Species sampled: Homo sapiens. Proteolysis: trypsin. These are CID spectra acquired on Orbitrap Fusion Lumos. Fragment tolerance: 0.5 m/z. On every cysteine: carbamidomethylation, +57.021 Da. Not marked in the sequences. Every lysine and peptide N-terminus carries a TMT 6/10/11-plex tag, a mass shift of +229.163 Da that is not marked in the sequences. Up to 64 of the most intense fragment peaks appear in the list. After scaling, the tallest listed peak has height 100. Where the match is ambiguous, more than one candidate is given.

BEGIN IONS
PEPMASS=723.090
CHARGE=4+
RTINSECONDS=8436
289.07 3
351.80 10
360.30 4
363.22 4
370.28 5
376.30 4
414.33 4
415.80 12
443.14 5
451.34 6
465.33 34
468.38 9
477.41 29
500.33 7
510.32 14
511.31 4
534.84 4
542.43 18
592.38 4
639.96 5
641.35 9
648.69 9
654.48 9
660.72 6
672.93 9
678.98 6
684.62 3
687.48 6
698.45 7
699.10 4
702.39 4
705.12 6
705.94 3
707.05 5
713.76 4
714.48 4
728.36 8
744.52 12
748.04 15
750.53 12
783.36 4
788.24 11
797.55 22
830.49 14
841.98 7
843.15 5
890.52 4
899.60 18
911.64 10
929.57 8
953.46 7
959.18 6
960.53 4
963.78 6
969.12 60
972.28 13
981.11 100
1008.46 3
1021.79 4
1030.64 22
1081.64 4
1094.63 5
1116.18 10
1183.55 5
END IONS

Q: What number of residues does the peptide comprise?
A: 22 residues.

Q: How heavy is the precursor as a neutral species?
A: First m/z − 1.00728, then × 4: 2888.331 Da.

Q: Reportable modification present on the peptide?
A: Nope.

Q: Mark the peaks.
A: b4 2+ at 351.80 | y3 at 363.22 | b2 at 414.33 | b5 2+ at 415.80 | b6 2+ at 465.33 | y8 2+ at 477.41 | y4 at 510.32 | y4 M+1 at 511.31 | y9 2+ at 534.84 | b3 at 542.43 | y5 at 641.35 | y16 3+ at 654.48 | y12 2+ at 698.45 | b4 at 702.39 | y6 at 728.36 | b10 2+ at 748.04 | b5 at 830.49 | y14 2+ at 841.98 | y15 2+ at 899.60 | b13 2+ or b6-H2O at 911.64 | b6 at 929.57 | y8 at 953.46 | b14 2+ at 969.12 | y16 2+ at 981.11 | y17 2+ at 1030.64 | b16 2+ at 1081.64 | y18 2+ at 1094.63 | b17-H2O 2+ at 1116.18

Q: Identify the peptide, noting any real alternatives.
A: LAQCQVYDMRPETDPQSMFGMR
Match confidence: secure

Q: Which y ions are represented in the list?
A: y3, y4, y5, y6, y8, y9, y12, y14, y15, y16, y17 and y18.

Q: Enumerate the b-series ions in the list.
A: b2, b3, b4, b5, b6, b10, b14 and b16.